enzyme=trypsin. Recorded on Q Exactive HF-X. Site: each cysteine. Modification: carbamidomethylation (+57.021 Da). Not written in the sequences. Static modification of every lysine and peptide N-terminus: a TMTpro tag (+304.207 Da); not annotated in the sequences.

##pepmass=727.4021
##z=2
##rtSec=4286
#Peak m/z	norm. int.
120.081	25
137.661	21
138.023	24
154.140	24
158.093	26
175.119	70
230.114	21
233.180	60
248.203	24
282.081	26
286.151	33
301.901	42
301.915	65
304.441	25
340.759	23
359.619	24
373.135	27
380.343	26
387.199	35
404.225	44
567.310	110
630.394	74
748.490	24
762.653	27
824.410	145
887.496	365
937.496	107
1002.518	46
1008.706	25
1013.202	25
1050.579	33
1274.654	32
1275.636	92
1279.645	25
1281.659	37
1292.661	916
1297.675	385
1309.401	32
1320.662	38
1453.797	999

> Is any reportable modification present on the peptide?
No reportable modification.

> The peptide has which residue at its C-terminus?
Residue: arginine (R).

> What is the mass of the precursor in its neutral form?
The m/z less the proton mass (1.00728), all multiplied by 2, is 1452.790 Da.

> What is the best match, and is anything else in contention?
FDAGELITQR (prob. 0.99)

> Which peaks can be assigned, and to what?
| m/z | ion |
|---|---|
| 120.081 | immonium F |
| 158.093 | y(1)-NH3 |
| 175.119 | y(1) |
| 286.151 | y(2)-NH3 |
| 373.135 | int DAGE |
| 387.199 | y(3)-NH3 |
| 404.225 | y(3) |
| 567.310 | b(2) |
| 630.394 | y(5) |
| 824.410 | b(5) |
| 887.496 | y(8) |
| 937.496 | b(6) |
| 1002.518 | y(9) |
| 1050.579 | b(7) |
| 1453.797 | precursor |

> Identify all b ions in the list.
b2, b5, b6 and b7.